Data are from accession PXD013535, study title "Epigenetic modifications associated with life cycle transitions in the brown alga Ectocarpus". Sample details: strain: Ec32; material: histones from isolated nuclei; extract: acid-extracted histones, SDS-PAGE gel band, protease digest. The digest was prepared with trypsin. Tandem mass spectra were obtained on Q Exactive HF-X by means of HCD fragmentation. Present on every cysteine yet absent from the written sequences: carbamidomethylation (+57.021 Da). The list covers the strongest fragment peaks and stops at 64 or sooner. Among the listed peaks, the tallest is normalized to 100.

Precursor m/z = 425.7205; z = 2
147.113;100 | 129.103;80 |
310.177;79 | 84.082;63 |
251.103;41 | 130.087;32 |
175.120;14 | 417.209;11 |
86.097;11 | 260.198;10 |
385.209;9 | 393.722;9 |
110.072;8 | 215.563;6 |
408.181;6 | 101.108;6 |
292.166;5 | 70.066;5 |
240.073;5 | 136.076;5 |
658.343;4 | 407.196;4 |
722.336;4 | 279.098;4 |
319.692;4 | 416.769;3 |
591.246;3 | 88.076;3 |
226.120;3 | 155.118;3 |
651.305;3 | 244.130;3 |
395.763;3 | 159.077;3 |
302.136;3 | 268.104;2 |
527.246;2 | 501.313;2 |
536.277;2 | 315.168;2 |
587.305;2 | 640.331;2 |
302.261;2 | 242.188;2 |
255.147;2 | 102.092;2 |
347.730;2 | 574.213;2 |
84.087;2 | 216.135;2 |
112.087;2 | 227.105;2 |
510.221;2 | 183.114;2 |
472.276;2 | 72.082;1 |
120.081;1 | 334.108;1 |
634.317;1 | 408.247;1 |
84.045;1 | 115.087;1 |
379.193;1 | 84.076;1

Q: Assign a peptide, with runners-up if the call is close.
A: KADM[+15.9949]ELK (near certain)

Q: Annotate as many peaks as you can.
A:
84.045  immonium E-H2O
84.082  immonium K-NH3
86.097  immonium L/I
101.108  a(1)
129.103  y(1)-H2O
130.087  y(1)-NH3
147.113  y(1)
183.114  b(2)-NH3
242.188  y(2)-H2O
260.198  y(2)
315.168  b(3)
334.108  ADM[+15.9949] internal
393.722  parent-CH4SO²⁺
417.209  parent-NH3²⁺
472.276  y(4)-CH4SO
527.246  b(5)-CH4SO
536.277  y(4)
587.305  y(5)-CH4SO
591.246  b(5)
640.331  b(6)-CH4SO
651.305  y(5)
658.343  y(6)-CH4SO
722.336  y(6)